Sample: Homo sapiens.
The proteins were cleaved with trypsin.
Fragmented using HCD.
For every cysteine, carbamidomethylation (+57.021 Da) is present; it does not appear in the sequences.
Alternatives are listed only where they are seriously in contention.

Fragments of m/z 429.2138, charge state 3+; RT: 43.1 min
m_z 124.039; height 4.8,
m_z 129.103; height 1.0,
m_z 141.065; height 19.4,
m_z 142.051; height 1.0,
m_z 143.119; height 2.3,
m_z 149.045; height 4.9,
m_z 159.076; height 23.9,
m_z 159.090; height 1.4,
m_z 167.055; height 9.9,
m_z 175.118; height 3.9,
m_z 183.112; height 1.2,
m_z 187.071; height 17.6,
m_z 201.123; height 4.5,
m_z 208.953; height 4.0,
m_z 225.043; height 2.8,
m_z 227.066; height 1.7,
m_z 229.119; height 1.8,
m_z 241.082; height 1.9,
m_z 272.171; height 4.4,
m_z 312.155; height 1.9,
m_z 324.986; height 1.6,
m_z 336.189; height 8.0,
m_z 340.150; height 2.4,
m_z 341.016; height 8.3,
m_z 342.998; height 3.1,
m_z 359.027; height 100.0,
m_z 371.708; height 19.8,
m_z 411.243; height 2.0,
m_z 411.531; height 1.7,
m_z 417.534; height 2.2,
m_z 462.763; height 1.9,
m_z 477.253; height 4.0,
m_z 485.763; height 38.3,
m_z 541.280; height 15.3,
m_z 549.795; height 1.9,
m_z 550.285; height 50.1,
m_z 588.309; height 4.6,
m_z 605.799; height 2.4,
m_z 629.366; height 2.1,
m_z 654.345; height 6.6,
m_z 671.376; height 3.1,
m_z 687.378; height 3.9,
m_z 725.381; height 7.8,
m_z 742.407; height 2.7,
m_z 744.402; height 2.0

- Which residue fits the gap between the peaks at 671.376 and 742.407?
  Observed difference: 71.031. Matching residue: alanine (A). Residue mass: 71.037.

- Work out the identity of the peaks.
  175.118 y1, 272.171 y2, 671.376 y5, 336.189 y5++, 742.407 y6, 371.708 y6++, 485.763 y8++, 550.285 y9++, 187.071 b2, 411.243 y3-NH3, 654.345 y5-NH3, 725.381 y6-NH3, 477.253 y8-NH3++, 541.280 y9-H2O++, 605.799 y10-H2O++, 159.076 a2, 201.123 int. N[+0.9840]L-CO, 229.119 int. N[+0.9840]L, 159.090 imm. W

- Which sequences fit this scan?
  * GEEN[+0.9840]LAGWRPR [confident, 99%]

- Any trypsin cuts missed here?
  None.

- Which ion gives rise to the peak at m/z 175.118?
  What appears at m/z 175.118 is y1, namely the last residue (R), charge 1+.